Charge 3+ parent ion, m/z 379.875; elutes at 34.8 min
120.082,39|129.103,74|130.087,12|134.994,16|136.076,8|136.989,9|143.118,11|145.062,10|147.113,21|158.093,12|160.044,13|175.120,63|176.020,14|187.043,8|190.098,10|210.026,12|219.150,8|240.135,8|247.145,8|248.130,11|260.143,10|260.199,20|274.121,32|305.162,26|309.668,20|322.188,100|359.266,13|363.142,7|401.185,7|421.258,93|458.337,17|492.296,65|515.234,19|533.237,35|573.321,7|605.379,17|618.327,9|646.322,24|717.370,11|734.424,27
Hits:
1. SGMKELAVFR (prob. 99%)
Modifications: none
Calculated mass: 1136.6012 Da
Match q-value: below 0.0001
Source protein: Insulin-like growth factor-binding protein 2 (IGFBP2, P18065)
Position in protein: 183-192
Protein's organism: Homo sapiens
Order taken from the database: S1-G2, M3-K4
Assignments: 175.12 -> y1, 322.19 -> y2, 421.26 -> y3, 492.30 -> y4, 605.38 -> y5, 734.42 -> y6, 145.06 -> b2, 533.24 -> b5, 646.32 -> b6, 717.37 -> b7, 158.09 -> y1-NH3, 305.16 -> y2-NH3, 515.23 -> b5-H2O, 618.33 -> a6, 219.15 -> internal-VF-CO, 247.15 -> internal-VF, 260.14 -> internal-MK, 120.08 -> Imm-F

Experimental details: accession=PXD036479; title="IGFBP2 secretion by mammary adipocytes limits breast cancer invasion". The material is from Homo sapiens. Recorded for this sample: material: conditioned medium; extract: GFP-trap immunoprecipitation after DTBP cross-linking. Peptides were produced with trypsin as the protease. Instrument and fragmentation method: Q Exactive HF, HCD.